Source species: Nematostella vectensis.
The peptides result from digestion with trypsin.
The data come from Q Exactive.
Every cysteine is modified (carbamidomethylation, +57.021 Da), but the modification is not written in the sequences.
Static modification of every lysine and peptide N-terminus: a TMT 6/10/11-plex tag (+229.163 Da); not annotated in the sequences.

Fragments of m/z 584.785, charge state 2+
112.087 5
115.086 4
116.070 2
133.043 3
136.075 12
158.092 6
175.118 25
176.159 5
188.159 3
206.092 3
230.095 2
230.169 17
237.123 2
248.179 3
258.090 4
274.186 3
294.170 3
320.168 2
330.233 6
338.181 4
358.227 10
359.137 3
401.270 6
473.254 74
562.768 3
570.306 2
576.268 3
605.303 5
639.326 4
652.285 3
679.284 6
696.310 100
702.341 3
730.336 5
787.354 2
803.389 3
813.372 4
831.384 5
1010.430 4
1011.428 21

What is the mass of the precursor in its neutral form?
Computed: 1167.555 Da. Method: (m/z − 1.00728) × 2.

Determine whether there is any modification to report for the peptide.
No reportable modification.

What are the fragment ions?
m/z 175.118: y1 +R
m/z 338.181: y2 +Y
m/z 696.310: y5 +PCT
m/z 358.227: b1 +Q
m/z 473.254: b2 +D
m/z 570.306: b3 +P
m/z 730.336: b4 +C
m/z 831.384: b5 +T
m/z 158.092: y1-NH3
m/z 320.168: y2-H2O
m/z 679.284: y5-NH3
m/z 813.372: b5-H2O
m/z 330.233: a1
m/z 702.341: a4
m/z 803.389: a5
m/z 576.268: precursor-NH3²⁺
m/z 230.095: int PC-CO
m/z 258.090: int PC
m/z 359.137: int PCT
m/z 112.087: imm. R-NH3
m/z 133.043: imm. C(cam)
m/z 136.075: imm. Y
m/z 230.169: cleaved tag

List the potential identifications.
QDPCTYR (99%)

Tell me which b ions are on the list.
b1, b2, b3, b4 and b5.

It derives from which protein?
Gamma-glutamyltransferase (NEMVEDRAFT_v1g83635, A7RJD1), residues 440 to 446.